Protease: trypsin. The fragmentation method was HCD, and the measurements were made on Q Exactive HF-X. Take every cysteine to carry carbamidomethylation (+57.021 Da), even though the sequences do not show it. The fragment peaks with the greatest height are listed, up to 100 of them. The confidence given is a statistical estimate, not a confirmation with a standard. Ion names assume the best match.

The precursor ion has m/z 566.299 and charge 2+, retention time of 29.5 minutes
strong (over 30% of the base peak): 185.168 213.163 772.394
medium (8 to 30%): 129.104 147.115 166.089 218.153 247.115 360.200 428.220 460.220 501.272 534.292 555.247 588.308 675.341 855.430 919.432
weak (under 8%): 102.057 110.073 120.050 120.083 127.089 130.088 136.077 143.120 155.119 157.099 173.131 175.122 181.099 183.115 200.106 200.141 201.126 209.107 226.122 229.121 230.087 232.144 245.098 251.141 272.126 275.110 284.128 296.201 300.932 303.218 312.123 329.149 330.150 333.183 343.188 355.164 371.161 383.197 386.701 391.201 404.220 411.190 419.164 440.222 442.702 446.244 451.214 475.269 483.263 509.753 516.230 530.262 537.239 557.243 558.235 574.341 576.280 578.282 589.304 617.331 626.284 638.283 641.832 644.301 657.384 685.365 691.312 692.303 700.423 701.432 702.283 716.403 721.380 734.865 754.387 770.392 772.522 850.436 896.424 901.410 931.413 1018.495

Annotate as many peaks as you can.
147.115 is y1; 218.153 is y2; 333.183 is y3; 404.220 is y4; 501.272 is y5; 251.141 is y5++; 588.308 is y6; 675.341 is y7; 772.394 is y8; 386.701 is y8++; 919.432 is y9; 460.220 is y9++; 1018.495 is y10; 509.753 is y10++; 213.163 is b2; 360.200 is b3; 129.104 is y1-H2O; 130.088 is y1-NH3; 200.141 is y2-H2O; 201.126 is y2-NH3; 483.263 is y5-H2O; 754.387 is y8-H2O; 855.430 is y9-CH4SO; 428.220 is y9-CH4SO++; 451.214 is y9-H2O++; 296.201 is b3-CH4SO; 896.424 is b9-H2O; 185.168 is a2; 245.098 is M[+15.9949]P internal; 247.115 is VM[+15.9949] internal; 272.126 is PSS internal; 284.128 is PAD internal; 355.164 is PADA internal; 371.161 is SPAD internal; 419.164 is M[+15.9949]PSS internal; 440.222 is PSSPA internal; 555.247 is PSSPAD internal

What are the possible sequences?
IVM[+15.9949]PSSPADAK, probability 99%

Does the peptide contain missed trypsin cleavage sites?
No site was missed.

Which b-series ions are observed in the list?
b2 and b3.